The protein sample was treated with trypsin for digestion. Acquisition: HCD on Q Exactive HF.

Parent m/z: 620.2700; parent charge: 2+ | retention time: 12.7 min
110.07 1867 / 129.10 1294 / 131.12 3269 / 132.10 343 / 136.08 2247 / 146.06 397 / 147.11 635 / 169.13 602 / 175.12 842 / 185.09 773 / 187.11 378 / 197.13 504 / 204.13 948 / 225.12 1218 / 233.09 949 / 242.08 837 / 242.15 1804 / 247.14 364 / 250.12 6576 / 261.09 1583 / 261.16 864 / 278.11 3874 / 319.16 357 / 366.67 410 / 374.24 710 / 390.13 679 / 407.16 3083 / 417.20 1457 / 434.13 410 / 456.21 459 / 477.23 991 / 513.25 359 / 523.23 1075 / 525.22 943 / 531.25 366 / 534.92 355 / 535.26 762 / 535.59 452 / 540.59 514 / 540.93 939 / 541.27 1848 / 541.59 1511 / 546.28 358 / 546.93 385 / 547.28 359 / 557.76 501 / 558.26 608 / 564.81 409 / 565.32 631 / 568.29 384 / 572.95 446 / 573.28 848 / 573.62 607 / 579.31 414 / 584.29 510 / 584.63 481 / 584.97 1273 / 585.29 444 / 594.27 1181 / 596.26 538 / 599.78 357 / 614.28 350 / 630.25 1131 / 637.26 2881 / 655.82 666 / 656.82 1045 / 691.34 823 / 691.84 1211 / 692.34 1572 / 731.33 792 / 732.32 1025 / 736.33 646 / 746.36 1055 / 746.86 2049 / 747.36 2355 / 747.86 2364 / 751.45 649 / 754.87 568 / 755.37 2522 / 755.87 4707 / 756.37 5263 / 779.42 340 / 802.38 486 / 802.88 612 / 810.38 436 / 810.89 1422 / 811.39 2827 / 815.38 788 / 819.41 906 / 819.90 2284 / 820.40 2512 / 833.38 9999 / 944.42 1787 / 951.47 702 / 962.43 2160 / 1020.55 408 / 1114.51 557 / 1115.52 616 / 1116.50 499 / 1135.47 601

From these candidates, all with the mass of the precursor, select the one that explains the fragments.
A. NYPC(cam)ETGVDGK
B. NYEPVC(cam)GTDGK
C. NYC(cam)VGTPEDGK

Option B, NYEPVC(cam)GTDGK. How many b and y ions match? 5 for A, 11 for B and 5 for C.

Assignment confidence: 99%
Fragment annotation:
mz,ion
129.10,y1-H2O
136.08,Y immonium
147.11,y1
187.11,y2-NH3
204.13,y2
250.12,a2
261.09,b2-NH3
278.11,b2
319.16,y3
390.13,b3-NH3
407.16,b3
417.20,y8^2
434.13,C(cam)GTD internal
477.23,y5
637.26,y6
736.33,y7
815.38,y8-H2O
833.38,y8
944.42,y9-H2O
962.43,y9